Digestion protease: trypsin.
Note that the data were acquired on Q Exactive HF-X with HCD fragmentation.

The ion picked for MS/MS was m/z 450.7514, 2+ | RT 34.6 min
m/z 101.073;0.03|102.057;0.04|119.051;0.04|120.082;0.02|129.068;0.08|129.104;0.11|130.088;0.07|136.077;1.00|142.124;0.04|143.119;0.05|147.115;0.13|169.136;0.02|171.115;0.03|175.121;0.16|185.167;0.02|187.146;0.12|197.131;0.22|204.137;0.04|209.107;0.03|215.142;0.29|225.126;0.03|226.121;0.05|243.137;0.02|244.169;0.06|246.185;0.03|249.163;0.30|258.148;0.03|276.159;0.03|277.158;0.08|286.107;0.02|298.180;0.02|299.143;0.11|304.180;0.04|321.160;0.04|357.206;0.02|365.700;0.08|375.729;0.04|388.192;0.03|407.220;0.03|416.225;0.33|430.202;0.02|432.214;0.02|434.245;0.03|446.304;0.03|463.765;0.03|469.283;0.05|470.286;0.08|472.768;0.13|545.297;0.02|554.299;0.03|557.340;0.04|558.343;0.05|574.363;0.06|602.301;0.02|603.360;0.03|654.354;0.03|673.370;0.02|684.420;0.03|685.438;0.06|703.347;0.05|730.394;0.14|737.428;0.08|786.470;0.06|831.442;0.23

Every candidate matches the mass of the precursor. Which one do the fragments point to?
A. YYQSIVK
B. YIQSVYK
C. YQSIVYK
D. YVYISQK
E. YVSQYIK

Option A. Counting the matched b and y ions gives 5 for A, 3 for B, 2 for C, 2 for D and 3 for E.

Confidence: 0.99
Annotated peaks: 101.073 (imm. Q); 129.104 (y1-H2O); 130.088 (y1-NH3); 136.077 (imm. Y); 147.115 (y1); 215.142 (y4-NH3++); 246.185 (y2); 299.143 (a2); 446.304 (y4); 557.340 (y5-NH3); 574.363 (y5); 737.428 (y6)
Likely also present: EIYLTGDRPTGK [z=3] - 204.137 (y2); 243.137 (b2); 558.343 (y5); 673.370 (y6); 730.394 (y7); 831.442 (y8)